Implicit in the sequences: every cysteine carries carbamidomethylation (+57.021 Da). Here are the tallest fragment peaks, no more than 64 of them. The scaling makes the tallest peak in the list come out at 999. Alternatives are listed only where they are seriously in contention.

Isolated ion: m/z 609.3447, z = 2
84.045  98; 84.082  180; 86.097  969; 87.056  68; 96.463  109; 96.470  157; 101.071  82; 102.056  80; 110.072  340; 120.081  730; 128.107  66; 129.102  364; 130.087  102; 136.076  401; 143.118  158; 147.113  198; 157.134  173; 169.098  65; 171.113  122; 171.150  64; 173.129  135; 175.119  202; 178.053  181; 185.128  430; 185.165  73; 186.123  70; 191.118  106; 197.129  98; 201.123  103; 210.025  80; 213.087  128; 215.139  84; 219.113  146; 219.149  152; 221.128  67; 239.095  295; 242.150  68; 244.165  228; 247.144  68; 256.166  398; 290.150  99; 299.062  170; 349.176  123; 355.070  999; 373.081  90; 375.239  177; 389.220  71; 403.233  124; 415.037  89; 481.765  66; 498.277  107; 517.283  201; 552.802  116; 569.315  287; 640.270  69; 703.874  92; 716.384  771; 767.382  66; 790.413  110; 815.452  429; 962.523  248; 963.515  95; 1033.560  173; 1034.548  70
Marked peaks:
ion	m/z
L/I immonium	86.097
H immonium	110.072
F immonium	120.081
a2	157.134
y1	175.119
b2	185.128
int(AF-CO)	191.118
int(AF)	219.113
int(FV-CO)	219.149
int(FV)	247.144
b3	256.166
int(AAF)	290.150
a4	375.239
int(AAFV)	389.220
b4	403.233
y8++	481.765
y4	498.277
y9++	517.283
y10++	552.802
y5	569.315
y6	716.384
y7	815.452
y8	962.523
y9	1033.560
Interpretation: LAAFVFASHVR - 0.99
Modified residues: none | Elemental formula: C58H88N16O13 | Mass error: +2.6 ppm | Matched intensity: 53% | Bond coverage: 8 of 10 | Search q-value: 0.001 | Organism: Pristionchus pacificus

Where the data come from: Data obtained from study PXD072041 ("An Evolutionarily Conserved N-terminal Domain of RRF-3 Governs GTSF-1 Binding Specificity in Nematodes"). Organisms in this study: Caenorhabditis briggsae and Pristionchus pacificus. Cleaved with trypsin. The instrument was Q Exactive Plus, and the fragmentation method was HCD.